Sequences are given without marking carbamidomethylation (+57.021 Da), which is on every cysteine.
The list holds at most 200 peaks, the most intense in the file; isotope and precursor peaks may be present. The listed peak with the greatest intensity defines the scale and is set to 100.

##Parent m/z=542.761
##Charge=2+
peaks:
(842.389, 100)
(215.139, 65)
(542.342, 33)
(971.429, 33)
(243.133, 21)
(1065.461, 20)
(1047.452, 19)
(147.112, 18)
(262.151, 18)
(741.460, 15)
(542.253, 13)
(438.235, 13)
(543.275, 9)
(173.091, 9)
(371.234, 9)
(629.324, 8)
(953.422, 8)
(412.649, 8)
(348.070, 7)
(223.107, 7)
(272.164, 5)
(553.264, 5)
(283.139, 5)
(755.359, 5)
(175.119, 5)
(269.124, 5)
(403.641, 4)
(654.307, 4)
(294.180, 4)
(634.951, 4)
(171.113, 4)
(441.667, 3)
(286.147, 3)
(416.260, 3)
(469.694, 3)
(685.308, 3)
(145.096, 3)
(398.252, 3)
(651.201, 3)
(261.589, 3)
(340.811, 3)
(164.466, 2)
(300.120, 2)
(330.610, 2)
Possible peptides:
- IESTTDGSFK (very high)
Elemental formula: C46H73N11O19 | Calculated monoisotopic mass: 1083.5084 Da | Matched intensity: 53% | Cleavages seen: 8 of 9 | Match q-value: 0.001 | Protein: Methylcrotonoyl-CoA carboxylase subunit alpha, mitochondrial (mccc-1, O45430) | Residues: 544-553
Explained peaks: 147.112 y1, 215.139 a2, 243.133 b2, 294.180 y2, 438.235 y4, 553.264 y5, 654.307 y6, 755.359 y7, 842.389 y8, 953.422 y9-H2O, 971.429 y9

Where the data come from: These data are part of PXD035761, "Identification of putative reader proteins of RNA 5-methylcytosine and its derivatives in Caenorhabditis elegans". Origin (species): Caenorhabditis elegans. Sample conditions: material: whole worm lysate, RNA bait pulldown; time: gravid adult; medium: NGM plates with E. coli HB101. The digestion used trypsin. MS used: Q Exactive. The software merged each recognised isotope cluster into one peak at charge 1.